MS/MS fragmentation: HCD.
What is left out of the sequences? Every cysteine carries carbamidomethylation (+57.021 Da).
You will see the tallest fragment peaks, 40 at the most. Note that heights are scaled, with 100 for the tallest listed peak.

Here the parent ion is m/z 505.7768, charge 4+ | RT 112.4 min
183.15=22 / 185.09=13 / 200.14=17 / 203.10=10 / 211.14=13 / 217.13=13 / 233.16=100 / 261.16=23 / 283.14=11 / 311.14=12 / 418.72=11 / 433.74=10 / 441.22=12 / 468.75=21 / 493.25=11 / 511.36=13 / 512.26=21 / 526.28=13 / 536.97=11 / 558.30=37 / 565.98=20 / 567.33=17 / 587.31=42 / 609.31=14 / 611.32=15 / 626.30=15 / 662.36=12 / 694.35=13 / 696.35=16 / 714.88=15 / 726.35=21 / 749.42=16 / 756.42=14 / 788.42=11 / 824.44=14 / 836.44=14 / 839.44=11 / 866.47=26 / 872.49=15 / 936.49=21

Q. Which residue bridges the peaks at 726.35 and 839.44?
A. The peaks are 113.09 apart, matching leucine or isoleucine (L/I) with residue mass 113.08.

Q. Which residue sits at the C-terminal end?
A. That is lysine (K).

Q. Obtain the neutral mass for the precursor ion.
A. Mass (neutral) 2019.078 Da, computed as (m/z − 1.00728) × 4.

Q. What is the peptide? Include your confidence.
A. FISPFGHGLKPLDVAFM(ox)K [99%]

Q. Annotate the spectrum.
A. PL-CO internal = 183.15 | SP internal = 185.09 | PL internal = 211.14 | a2+ = 233.16 | b2+ = 261.16 | y3+ = 441.22 | y8++ = 468.75 | y4+ = 512.26 | y15+++ = 558.30 | y16+++ = 587.31 | PFGHGL internal = 609.31 | y5+ = 611.32 | y6-CH4SO+ = 662.36 | y13++ = 714.88 | y6+ = 726.35 | y14++ = 788.42 | y7+ = 839.44 | y8-CH4SO+ = 872.49 | y8+ = 936.49

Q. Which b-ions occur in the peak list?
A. b2.